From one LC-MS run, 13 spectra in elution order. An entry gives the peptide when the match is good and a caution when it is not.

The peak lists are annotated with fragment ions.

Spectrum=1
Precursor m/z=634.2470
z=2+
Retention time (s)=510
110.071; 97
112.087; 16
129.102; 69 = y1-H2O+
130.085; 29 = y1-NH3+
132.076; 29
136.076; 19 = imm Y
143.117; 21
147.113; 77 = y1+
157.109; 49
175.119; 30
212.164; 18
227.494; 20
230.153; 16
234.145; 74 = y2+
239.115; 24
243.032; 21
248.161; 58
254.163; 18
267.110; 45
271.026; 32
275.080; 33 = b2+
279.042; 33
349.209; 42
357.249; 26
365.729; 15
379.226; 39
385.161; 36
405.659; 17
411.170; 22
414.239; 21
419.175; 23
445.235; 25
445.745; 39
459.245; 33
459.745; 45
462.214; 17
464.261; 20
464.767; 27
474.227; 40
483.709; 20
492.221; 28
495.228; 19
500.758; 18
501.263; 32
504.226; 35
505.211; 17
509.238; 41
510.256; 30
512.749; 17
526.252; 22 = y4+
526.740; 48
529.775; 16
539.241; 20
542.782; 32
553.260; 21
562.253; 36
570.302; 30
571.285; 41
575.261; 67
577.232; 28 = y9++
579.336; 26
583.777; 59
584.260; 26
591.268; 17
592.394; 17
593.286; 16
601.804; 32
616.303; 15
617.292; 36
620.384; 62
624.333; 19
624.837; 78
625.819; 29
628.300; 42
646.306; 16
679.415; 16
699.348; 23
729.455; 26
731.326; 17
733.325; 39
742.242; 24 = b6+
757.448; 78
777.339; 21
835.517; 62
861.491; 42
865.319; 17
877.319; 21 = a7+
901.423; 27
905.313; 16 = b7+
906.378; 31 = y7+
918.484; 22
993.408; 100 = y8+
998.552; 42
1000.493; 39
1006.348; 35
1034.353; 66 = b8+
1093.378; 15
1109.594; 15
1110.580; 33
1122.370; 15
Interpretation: NC[Carbamidomethyl]SETQYESK plus a sodium ion in place of a proton (+21.982 Da), site not determined, very likely, 90%

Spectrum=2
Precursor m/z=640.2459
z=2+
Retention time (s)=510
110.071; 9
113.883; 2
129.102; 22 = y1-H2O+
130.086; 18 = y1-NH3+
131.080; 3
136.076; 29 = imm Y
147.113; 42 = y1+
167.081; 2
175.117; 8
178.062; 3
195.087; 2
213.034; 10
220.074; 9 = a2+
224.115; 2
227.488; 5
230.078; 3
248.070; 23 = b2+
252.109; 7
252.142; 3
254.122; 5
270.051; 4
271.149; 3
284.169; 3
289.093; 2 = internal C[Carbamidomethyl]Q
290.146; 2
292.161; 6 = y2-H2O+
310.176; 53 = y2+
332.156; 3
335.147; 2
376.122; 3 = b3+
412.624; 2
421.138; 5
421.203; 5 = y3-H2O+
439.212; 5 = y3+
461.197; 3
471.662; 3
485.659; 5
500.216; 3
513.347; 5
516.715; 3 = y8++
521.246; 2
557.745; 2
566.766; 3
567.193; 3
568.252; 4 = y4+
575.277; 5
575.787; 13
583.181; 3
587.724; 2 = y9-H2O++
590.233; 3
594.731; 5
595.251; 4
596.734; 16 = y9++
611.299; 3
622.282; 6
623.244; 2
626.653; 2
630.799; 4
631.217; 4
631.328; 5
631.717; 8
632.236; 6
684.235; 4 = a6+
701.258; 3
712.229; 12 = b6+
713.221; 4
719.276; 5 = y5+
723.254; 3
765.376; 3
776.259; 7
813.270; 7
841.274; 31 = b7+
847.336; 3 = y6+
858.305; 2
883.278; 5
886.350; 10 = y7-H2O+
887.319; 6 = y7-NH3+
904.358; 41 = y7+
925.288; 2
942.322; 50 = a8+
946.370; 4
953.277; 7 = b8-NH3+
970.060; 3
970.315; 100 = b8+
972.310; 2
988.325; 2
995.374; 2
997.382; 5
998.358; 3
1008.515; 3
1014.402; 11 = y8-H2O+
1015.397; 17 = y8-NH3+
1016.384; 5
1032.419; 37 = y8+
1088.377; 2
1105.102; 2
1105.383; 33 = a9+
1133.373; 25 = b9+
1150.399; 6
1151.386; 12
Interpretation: SC[Carbamidomethyl]QGQEEEYK and a sodium ion in place of a proton (+21.982 Da), position not fixed by the fragments, very likely, 90%

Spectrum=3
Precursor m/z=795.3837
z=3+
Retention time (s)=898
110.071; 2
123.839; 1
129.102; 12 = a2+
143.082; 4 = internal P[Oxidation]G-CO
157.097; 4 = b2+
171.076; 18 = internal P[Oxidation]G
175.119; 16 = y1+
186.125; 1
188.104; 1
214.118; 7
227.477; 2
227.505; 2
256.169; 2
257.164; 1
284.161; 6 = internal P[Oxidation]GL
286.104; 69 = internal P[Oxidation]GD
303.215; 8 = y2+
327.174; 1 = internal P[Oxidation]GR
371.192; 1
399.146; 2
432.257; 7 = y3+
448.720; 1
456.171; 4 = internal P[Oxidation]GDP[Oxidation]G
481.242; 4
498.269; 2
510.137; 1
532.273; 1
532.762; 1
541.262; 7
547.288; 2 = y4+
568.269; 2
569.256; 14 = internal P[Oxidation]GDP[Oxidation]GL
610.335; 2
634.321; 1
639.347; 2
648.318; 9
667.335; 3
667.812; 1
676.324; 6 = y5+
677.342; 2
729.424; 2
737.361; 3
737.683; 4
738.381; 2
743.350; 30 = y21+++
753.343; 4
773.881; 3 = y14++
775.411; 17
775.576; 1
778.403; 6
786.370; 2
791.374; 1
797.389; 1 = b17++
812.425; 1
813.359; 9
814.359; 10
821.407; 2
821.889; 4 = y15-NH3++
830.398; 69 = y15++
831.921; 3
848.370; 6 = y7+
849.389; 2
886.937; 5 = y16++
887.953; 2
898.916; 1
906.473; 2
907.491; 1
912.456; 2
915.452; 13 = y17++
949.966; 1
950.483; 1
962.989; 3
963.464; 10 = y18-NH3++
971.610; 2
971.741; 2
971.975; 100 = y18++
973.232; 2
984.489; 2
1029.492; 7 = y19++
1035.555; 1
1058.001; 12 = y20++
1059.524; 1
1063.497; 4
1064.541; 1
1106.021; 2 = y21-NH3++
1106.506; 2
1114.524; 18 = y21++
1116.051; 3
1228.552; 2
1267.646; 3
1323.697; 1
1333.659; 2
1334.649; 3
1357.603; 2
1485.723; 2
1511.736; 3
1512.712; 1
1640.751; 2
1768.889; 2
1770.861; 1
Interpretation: GVP[Oxidation]GDP[Oxidation]GLP[Oxidation]GRP[Oxidation]GTTIGDEDEKR, likely, 75%

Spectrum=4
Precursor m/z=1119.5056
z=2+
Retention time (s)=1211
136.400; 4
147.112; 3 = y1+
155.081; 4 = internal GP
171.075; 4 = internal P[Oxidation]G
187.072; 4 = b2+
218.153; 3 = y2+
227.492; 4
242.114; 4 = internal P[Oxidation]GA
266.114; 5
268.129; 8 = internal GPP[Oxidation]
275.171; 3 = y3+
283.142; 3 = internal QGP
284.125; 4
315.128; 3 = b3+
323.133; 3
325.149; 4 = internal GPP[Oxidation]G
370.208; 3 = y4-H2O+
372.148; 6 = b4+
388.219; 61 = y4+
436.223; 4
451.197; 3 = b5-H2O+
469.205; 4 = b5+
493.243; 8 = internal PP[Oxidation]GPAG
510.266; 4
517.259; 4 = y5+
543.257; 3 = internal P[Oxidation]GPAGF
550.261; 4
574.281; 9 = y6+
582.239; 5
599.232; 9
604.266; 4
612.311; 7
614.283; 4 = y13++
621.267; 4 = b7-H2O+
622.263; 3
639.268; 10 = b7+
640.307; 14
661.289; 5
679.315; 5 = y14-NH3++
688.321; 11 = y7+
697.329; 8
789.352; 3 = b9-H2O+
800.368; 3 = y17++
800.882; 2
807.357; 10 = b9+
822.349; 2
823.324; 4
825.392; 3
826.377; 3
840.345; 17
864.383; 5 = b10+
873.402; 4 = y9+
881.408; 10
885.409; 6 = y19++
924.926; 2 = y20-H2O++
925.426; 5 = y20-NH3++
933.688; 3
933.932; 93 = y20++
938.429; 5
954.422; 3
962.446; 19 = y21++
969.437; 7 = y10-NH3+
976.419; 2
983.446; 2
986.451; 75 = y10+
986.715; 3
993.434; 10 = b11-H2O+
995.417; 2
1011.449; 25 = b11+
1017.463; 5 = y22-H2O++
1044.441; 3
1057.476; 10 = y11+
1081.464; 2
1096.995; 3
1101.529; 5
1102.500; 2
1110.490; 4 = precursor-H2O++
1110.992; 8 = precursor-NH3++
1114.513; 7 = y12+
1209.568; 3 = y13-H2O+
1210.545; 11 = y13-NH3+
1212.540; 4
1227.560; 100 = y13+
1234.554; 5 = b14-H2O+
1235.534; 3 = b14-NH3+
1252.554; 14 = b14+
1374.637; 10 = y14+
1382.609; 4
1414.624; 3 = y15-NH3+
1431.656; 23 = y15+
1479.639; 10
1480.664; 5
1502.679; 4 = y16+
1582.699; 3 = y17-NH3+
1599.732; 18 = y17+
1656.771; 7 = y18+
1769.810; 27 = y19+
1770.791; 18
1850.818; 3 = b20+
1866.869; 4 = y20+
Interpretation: GEQGPP[Oxidation]GPAGFP[Oxidation]GAP[Oxidation]GQNGEP[Oxidation]GAK, very likely, 90%
Chemical formula: C94H140N28O36
Error: -0.8 ppm
Bond coverage: 21 of 23
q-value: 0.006
Order not shown by the fragments: G1-E2, G16-Q17

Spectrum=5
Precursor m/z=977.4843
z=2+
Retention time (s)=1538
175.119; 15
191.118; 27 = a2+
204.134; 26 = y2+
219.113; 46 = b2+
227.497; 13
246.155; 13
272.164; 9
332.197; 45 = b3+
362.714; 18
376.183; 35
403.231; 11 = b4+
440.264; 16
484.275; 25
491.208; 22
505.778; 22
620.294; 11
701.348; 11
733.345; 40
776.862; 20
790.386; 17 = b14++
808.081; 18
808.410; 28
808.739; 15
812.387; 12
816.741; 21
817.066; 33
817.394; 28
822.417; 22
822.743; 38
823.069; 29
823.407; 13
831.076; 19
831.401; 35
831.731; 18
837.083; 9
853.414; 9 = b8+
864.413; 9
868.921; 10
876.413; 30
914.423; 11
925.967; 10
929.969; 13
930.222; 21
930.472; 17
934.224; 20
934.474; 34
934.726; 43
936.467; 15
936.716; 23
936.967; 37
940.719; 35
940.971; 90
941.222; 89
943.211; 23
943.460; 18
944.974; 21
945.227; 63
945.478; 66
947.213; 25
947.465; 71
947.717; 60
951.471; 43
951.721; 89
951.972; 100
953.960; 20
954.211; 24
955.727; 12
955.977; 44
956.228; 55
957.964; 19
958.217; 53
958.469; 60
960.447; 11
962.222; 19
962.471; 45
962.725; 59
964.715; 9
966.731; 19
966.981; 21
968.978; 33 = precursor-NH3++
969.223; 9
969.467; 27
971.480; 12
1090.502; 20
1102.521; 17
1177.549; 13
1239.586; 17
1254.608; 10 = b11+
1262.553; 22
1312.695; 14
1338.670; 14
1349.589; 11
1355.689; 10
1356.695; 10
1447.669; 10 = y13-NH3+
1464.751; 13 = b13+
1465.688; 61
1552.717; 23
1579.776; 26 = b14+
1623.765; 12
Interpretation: AFLASPEHMNRPIN[Deamidated]GNGK, long shot, 35%

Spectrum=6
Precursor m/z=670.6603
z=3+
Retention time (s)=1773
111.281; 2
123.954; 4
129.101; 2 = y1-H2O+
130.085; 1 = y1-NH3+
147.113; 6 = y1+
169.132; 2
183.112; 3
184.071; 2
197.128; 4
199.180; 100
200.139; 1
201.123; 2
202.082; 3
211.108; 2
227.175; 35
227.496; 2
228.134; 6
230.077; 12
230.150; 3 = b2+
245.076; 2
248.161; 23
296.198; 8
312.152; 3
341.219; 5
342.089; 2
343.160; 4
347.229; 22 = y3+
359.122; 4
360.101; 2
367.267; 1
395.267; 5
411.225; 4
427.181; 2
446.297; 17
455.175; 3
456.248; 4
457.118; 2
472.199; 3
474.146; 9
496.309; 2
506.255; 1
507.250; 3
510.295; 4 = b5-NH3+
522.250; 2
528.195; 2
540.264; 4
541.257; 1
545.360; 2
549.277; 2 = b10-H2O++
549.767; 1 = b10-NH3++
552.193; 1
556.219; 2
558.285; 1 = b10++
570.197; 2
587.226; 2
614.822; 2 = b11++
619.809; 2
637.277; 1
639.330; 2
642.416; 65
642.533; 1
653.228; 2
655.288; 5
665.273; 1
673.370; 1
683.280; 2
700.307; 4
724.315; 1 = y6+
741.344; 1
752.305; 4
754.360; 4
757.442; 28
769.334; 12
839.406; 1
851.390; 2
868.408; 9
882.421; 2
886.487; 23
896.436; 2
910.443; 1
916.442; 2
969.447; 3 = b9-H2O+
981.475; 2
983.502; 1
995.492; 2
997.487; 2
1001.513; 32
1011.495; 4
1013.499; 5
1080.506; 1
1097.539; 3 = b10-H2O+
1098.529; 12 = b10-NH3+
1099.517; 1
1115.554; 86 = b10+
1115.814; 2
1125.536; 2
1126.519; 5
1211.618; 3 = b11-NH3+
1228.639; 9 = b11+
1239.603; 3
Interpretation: KTPVTDSEEKLGM[Oxidation]DDLSK selected as M+1, long shot, 25%

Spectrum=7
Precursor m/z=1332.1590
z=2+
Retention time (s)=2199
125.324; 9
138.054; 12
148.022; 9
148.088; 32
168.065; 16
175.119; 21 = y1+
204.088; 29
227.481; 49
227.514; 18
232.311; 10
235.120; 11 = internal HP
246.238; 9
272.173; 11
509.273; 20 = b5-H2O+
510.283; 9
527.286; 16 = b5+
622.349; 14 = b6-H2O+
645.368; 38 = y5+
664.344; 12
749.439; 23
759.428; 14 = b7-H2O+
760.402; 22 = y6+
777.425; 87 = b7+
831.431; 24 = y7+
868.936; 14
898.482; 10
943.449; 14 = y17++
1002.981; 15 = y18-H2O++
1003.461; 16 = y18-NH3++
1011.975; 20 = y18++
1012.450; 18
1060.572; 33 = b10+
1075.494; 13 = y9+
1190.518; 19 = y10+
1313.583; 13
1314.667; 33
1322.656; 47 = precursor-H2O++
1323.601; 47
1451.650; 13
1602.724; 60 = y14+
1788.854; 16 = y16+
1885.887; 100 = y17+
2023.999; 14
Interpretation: EIGNLLHPSVPISDDEDADNKVER selected as M+1, very likely, 90%
Chemical formula: C112H180N32O43
Bond coverage: 11 of 23
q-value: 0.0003
Order not shown by the fragments: E1-L5, S9-V10, P11-D14, E16-D17, N20-E23

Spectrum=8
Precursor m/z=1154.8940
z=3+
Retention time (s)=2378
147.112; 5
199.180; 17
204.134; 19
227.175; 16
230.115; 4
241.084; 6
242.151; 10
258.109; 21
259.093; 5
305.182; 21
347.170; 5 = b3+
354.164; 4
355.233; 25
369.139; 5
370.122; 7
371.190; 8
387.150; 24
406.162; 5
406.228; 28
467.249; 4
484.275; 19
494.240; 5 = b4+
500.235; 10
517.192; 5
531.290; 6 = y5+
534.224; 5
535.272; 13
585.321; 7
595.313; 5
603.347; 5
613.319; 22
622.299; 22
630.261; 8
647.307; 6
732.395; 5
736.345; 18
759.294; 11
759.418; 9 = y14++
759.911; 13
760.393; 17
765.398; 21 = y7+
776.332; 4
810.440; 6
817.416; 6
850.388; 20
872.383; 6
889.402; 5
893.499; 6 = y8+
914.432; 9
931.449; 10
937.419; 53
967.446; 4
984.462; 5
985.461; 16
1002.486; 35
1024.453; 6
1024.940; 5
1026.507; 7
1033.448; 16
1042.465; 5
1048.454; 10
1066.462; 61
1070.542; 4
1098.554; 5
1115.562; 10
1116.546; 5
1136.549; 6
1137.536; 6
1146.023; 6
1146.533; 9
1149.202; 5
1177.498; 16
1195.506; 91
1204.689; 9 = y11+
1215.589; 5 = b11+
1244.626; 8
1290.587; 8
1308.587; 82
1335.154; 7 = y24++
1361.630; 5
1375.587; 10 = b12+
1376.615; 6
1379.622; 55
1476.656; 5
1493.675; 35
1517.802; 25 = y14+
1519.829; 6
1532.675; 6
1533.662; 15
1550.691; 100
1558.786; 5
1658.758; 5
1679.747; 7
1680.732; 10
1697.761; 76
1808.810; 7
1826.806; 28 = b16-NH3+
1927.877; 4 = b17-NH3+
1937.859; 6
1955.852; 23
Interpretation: AFQFVEAHGEVC[Carbamidomethyl]PANWTPESPTIKPHPTASR selected as M+1, likely, 80%

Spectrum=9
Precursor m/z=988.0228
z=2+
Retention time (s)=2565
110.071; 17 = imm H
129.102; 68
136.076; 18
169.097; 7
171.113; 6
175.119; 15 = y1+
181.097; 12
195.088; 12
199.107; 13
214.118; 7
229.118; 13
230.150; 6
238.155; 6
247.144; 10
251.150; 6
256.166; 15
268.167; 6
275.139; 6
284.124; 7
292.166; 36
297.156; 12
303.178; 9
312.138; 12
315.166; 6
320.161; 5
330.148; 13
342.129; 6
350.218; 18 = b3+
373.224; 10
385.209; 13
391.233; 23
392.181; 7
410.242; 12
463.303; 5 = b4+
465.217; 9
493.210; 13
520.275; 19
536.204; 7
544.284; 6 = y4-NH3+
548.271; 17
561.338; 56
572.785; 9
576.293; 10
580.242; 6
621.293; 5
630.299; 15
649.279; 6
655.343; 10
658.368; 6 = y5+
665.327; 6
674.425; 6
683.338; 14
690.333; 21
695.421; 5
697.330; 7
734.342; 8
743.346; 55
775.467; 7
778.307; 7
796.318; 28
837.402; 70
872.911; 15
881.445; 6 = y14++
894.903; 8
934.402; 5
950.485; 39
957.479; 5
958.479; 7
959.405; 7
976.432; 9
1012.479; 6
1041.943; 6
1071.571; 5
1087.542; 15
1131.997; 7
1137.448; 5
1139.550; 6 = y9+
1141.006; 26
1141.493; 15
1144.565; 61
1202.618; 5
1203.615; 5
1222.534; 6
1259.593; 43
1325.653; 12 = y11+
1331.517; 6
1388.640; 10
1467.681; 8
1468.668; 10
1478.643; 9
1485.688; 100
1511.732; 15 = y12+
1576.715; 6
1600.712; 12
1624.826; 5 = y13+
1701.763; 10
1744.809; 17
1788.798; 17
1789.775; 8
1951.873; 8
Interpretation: LVHLWSVESHQPLWSR selected as M+1, likely, 75%

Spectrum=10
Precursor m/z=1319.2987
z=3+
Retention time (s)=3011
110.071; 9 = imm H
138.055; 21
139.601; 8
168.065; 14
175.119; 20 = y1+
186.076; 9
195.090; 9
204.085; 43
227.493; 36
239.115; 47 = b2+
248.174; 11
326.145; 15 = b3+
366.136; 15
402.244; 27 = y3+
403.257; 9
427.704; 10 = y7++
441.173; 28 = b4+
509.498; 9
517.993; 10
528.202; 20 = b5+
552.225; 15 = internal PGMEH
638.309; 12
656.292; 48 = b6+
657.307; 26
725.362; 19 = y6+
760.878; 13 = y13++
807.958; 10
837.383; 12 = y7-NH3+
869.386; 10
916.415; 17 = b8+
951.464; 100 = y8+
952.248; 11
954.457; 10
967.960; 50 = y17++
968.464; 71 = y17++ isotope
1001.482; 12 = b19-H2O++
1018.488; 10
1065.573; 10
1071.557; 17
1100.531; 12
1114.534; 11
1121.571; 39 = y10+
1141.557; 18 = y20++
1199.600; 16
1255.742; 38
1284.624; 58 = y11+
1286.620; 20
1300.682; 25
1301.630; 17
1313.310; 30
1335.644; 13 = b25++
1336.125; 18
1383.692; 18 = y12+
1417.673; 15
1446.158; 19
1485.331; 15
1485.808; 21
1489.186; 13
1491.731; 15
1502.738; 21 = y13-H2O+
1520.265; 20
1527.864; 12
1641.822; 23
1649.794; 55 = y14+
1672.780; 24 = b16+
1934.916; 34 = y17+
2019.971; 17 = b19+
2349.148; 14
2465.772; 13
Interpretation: THSDSKPYGPTSVSLDFSLPGMEHVYGIPEHADNLR selected as M+2, near certain, 99%
Chemical formula: C174H261N47O57S
Bond coverage: 18 of 35
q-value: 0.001
Order not shown by the fragments: T1-H2, P7-Y8, G9-D16, F17-L19, P20-M22, G27-I28, H31-D33, N34-L35

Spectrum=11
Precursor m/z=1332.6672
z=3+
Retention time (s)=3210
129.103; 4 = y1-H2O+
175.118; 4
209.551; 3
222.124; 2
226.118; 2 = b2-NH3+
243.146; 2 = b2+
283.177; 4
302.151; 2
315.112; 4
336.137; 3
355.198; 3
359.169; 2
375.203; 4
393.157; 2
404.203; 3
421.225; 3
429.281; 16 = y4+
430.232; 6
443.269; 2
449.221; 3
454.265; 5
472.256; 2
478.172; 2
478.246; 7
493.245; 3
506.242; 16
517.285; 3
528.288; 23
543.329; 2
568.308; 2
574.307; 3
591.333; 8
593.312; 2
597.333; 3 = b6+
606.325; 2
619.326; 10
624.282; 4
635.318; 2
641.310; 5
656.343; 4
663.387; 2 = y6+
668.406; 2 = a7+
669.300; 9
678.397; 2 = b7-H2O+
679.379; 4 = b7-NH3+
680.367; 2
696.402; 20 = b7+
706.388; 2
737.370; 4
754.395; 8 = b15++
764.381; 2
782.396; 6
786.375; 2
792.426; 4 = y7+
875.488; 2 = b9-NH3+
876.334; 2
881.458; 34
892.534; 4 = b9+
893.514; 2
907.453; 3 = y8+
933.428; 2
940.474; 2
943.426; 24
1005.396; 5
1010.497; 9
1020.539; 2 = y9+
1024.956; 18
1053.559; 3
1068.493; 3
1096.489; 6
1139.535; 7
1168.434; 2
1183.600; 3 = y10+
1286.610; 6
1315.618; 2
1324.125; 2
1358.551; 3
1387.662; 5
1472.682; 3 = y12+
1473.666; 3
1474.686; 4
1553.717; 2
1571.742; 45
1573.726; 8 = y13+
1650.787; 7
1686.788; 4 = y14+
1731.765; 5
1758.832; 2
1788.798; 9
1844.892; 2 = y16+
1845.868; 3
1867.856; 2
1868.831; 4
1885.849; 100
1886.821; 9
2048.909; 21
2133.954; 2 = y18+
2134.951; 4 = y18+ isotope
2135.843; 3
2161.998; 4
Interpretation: KNPSGLVPVLETSQGQLIC[Carbamidomethyl]ESAITC[Carbamidomethyl]EYLDEAYPGKK selected as M+1, toss-up, 45%; else KNPSGLVPVLETSQGQ[Deamidated]LIC[Carbamidomethyl]ESAITC[Carbamidomethyl]EYLDEAYPGKK, long shot, 25%; else KNPSGLVPVLETSQ[Deamidated]GQLIC[Carbamidomethyl]ESAITC[Carbamidomethyl]EYLDEAYPGKK, long shot, 20%

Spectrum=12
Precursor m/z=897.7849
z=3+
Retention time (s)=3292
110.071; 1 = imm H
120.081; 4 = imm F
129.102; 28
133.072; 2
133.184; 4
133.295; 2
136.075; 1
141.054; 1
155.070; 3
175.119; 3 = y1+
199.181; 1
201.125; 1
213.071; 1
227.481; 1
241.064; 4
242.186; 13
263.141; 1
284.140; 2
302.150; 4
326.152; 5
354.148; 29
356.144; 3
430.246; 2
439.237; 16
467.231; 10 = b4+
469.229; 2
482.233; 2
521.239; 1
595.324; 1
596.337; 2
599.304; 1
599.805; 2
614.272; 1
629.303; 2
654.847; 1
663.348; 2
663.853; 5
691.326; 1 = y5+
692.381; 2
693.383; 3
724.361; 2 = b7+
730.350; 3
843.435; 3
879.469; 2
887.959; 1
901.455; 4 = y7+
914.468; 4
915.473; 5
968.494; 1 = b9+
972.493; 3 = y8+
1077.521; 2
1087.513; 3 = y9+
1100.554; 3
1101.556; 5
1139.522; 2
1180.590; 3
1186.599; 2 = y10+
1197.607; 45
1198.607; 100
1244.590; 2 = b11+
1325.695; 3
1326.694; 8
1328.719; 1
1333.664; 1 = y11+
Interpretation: IHESSGLPFFEIFVDAPLNIC[Carbamidomethyl]ER selected as M+1, very likely, 90%
Chemical formula: C123H184N30O36S
Bond coverage: 11 of 22
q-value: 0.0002
Order not shown by the fragments: I1-S4, S5-L7, P8-F9, F10-E11, P17-L18, N19-E22

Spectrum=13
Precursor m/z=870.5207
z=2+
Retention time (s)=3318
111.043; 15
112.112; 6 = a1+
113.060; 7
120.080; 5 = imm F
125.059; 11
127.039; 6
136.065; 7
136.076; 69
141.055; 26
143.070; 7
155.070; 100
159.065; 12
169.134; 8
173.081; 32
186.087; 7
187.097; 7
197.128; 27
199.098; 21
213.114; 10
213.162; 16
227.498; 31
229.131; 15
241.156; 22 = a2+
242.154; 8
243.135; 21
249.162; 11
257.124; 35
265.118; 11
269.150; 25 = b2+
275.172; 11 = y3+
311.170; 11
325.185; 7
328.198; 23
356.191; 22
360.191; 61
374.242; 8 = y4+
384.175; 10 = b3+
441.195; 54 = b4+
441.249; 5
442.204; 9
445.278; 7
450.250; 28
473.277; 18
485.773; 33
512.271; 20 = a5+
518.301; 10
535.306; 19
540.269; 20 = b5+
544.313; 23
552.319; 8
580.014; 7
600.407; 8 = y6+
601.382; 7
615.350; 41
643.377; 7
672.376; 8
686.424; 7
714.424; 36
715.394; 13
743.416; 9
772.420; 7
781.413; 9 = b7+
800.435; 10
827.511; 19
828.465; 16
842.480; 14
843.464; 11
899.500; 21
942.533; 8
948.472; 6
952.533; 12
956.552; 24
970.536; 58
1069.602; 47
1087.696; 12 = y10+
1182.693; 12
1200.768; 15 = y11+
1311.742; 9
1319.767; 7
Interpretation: [Delta:H(2)C(2)]-IEDGVLQFLVLLVAGK, toss-up, 40%

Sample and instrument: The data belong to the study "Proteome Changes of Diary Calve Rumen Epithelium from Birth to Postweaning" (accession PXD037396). The sample was sourced from Bos taurus. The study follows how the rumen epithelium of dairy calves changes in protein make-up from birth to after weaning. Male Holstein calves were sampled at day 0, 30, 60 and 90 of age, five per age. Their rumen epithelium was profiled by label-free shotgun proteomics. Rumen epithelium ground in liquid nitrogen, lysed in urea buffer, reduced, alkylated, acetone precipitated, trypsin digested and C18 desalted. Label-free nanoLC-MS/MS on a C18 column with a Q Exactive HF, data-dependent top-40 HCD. The sample: strain: Holstein; material: rumen epithelium. Cleavage enzyme: trypsin. Acquisition: HCD on Q Exactive HF.